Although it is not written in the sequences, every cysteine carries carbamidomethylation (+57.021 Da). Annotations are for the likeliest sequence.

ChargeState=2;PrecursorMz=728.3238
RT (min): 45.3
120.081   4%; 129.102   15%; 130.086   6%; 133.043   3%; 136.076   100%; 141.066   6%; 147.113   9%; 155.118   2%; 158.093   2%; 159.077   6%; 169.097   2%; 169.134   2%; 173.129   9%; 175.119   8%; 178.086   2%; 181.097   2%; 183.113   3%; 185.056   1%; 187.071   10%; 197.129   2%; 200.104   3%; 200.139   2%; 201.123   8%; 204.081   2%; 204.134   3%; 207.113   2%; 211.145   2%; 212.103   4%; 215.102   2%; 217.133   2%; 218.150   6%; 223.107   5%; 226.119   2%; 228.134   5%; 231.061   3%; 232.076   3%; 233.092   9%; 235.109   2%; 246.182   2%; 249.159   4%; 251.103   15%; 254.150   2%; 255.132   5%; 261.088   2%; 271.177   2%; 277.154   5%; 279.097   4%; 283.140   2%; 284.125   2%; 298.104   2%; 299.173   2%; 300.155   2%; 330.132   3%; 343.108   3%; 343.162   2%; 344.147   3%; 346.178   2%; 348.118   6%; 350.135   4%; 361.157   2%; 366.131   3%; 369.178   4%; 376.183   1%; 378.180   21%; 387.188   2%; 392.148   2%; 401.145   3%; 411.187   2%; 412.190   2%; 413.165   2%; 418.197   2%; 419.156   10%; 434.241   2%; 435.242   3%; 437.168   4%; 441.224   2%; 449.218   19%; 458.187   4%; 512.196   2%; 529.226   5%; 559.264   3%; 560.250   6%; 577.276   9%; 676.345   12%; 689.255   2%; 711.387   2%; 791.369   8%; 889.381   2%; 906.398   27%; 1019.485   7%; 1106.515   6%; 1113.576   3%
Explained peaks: 147.113 y1+, 218.150 y2+, 378.180 y3+, 449.218 y4+, 577.276 y5+, 676.345 y6+, 791.369 y7+, 906.398 y8+, 1019.485 y9+, 1106.515 y10+, 187.071 b2+, 350.135 b3+, 437.168 b4+, 129.102 y1-H2O+, 130.086 y1-NH3+, 200.139 y2-H2O+, 201.123 y2-NH3+, 361.157 y3-NH3+, 560.250 y5-NH3+, 387.188 y7-H2O++, 889.381 y8-NH3+, 419.156 b4-H2O+, 159.077 a2+, 200.104 internal-QA, 204.081 internal-AC-CO, 215.102 internal-DV, 223.107 internal-YS-CO, 228.134 internal-VQ, 231.061 internal-N[Deamidated]D, 232.076 internal-AC, 233.092 internal-YS-H2O, 251.103 internal-YS, 279.097 internal-DY, 299.173 internal-VQA, 330.132 internal-N[Deamidated]DV, 343.162 internal-DVQ, 344.147 internal-LN[Deamidated]D, 348.118 internal-DYS-H2O, 366.131 internal-DYS, 458.187 internal-N[Deamidated]DVQ, 133.043 imm(C(cam)), 136.076 imm(Y)
Best candidate: ADYSLN[Deamidated]DVQACAK, 0.99
Modified residues: deamidation on N6
Error: -1.2 ppm
Explained intensity: 74%
Cleavages seen: 11 of 12
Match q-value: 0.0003
Precursor neutral mass: 1454.633 Da
Stretches of unproven order: A1-D2

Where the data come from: The peptides come from proteins digested with trypsin. The instrument used was Q Exactive.